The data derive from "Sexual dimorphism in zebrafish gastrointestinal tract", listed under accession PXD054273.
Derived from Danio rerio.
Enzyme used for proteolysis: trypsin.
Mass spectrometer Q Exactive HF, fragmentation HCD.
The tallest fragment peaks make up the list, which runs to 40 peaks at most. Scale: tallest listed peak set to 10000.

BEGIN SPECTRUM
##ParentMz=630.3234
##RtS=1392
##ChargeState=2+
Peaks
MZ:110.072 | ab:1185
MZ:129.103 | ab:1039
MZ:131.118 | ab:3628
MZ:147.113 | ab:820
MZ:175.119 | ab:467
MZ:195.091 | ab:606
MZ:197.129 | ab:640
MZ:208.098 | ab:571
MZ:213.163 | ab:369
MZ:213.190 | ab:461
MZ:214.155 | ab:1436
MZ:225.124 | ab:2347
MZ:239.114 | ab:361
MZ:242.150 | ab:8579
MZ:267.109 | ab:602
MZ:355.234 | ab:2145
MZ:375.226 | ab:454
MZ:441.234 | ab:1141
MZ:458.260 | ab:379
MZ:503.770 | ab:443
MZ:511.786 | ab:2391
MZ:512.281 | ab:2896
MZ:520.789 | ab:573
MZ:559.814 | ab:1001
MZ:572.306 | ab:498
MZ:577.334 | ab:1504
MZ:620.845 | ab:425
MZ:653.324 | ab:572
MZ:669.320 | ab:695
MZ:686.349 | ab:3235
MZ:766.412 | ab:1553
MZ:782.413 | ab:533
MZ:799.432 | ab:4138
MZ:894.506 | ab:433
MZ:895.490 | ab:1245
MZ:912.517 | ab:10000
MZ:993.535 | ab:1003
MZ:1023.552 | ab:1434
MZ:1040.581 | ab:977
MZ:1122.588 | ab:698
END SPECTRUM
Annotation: imm H at 110.072, y1 at 175.119, a2 at 239.114, b2 at 267.109, y8 at 993.535, y9 at 1122.588
Possible identities:
#1 HENTDVIYIR, 90%
Mods: none | Formula: C55H86N16O18 | Precursor error: +1.3 ppm | Explained intensity: 7% | Bond coverage: 3 of 9 | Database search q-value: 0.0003 | Taxon: Danio rerio | Neutral mass: 1258.632 Da | Order not shown by the fragments: N3-I9